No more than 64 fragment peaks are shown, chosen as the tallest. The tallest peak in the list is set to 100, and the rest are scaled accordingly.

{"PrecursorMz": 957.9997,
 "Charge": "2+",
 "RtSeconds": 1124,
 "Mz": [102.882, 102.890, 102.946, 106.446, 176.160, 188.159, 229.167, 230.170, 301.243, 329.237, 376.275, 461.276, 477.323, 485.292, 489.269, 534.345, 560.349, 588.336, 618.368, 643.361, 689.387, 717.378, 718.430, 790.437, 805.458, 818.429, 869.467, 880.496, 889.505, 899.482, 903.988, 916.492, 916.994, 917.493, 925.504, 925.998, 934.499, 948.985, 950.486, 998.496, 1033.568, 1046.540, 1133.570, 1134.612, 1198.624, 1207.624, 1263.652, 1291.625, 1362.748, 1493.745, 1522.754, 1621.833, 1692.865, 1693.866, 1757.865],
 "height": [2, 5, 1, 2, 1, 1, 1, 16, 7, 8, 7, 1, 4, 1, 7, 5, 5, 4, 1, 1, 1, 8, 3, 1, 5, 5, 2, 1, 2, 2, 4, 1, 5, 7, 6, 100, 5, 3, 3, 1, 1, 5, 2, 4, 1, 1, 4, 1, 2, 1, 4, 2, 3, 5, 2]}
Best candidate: (+229.16)-VC(+57.02)VETVESGTM(+15.99)TK(+229.16) (prob. 0.99)
Modified residues: a TMT 6/10/11-plex tag on the N-terminus, carbamidomethylation on C2, oxidation on M11 and a TMT 6/10/11-plex tag on K13
Chemical formula: C74[13C]8H141N17[15N]2O28S2
Error: +0.2 ppm
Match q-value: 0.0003
Ions assigned:
* 376.275 = y1 +K(+229.16)
* 477.323 = y2 +T
* 869.467 = y6
* 998.496 = y7 +E
* 1198.624 = y9 +TV
* 329.237 = b1 +(+229.16)-V
* 489.269 = b2 +C(+57.02)
* 588.336 = b3 +V
* 717.378 = b4 +E
* 818.429 = b5 +T
* 917.493 = b6 +V
* 1046.540 = b7 +E
* 1133.570 = b8 +S
* 1291.625 = b10 +GT
* 718.430 = y5-CH4SO
* 805.458 = y6-CH4SO
* 934.499 = y7-CH4SO
* 1033.568 = y8-CH4SO
* 1134.612 = y9-CH4SO
* 1522.754 = y12-CH4SO
* 899.482 = b6-H2O
* 301.243 = a1
* 461.276 = a2
* 560.349 = a3
* 689.387 = a4
* 790.437 = a5
* 889.505 = a6
* 1263.652 = a10
* 925.998 = prec-CH4SO²⁺
* 948.985 = prec-H2O²⁺
* 230.170 = cleaved tag

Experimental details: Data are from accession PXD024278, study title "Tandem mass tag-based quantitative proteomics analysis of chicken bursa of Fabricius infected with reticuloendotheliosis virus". Material from Gallus gallus was analysed. The proteins had been digested by trypsin. Spectra from Q Exactive Plus, fragmentation method HCD.